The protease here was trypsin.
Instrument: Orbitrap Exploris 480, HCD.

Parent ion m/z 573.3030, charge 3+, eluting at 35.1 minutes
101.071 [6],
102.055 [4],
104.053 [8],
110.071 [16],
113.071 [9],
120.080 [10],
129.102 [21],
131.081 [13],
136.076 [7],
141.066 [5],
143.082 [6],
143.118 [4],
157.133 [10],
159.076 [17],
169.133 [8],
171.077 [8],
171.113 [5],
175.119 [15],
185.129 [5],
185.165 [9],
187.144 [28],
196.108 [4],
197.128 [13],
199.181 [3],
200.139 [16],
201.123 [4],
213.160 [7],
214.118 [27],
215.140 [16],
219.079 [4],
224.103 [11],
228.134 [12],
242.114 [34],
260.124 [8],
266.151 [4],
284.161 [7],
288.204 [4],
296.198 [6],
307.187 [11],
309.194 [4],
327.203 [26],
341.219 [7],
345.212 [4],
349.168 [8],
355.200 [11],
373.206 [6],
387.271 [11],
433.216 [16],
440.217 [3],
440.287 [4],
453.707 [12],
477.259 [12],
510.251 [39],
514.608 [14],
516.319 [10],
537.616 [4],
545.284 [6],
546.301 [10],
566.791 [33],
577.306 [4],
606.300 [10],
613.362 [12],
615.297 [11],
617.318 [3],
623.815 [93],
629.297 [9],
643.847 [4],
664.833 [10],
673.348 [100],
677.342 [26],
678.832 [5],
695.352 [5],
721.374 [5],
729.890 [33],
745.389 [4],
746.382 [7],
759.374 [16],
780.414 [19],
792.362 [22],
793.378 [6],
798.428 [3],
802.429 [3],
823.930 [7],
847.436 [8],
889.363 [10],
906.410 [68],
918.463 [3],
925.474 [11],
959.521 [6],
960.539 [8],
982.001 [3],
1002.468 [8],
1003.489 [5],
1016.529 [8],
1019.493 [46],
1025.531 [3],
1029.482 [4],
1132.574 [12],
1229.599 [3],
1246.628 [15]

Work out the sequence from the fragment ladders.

Charge 3+ and m/z 573.3030 put the neutral mass of the precursor at 1716.887 Da.

y series read C-terminus first; origin at water plus a proton (19.018):
y1 175.119: +156.101 = R
y? 349.168: +174.049 = a gap, perhaps A + C, or S + S
y? 477.259: +128.091 = K
y? 606.300: +129.041 = E
y? 677.342: +71.042 = A
y? 792.362: +115.020 = D
y? 906.410: +114.048 = N
y? 1019.493: +113.083 = L/I
y? 1132.574: +113.081 = L/I
y? 1246.628: +114.054 = N
Final y -> MH+: 471.27 = unidentified residues

b series | from N-terminus | start H+ (1.007):
b2 159.076: +158.069 = a gap, perhaps A + S, or G + T
b3 260.124: +101.048 = T
b4 373.206: +113.082 = L/I

b 373.206 plus y 1246.628 differs from the neutral mass plus two protons by 99.07 = V

The steps fix [158.069]TLVNLLNDAEK[174.049]R, where a mass stands for residues that they leave open. L stands for leucine or isoleucine, which have the same mass.

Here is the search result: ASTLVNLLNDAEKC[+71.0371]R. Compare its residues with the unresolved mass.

158.069: AS, 158.069 by calculation
174.049: C[+71.0371], 174.046 by calculation
Whole peptide: calculated 1716.883 Da, measured 1716.887.

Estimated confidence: 90%
Assigned peaks: 102.055 [imm. E], 131.081 [a2], 141.066 [b2-H2O], 159.076 [b2], 175.119 [y1], 185.165 [internal-LV-CO], 187.144 [internal-TL-CO], 197.128 [internal-TL-H2O], 200.139 [internal-NL-CO], 213.160 [internal-LV], 214.118 [internal-VN], 215.140 [internal-TL], 228.134 [internal-NL], 242.114 [b3-H2O], 260.124 [b3], 327.203 [internal-LVN], 341.219 [internal-NLL], 345.212 [a4], 349.168 [y2], 355.200 [b4-H2O], 373.206 [b4], 440.287 [internal-LVNL], 453.707 [y7(2+)], 477.259 [y3], 510.251 [y8(2+)], 566.791 [y9(2+)], 606.300 [y4], 615.297 [y10-NH3(2+)], 623.815 [y10(2+)], 664.833 [y11-NH3(2+)], 673.348 [y11(2+)], 677.342 [y5], 721.374 [y12-NH3(2+)], 729.890 [y12(2+)], 780.414 [y13(2+)], 792.362 [y6], 823.930 [y14(2+)], 906.410 [y7], 1002.468 [y8-NH3], 1019.493 [y8], 1132.574 [y9], 1229.599 [y10-NH3], 1246.628 [y10]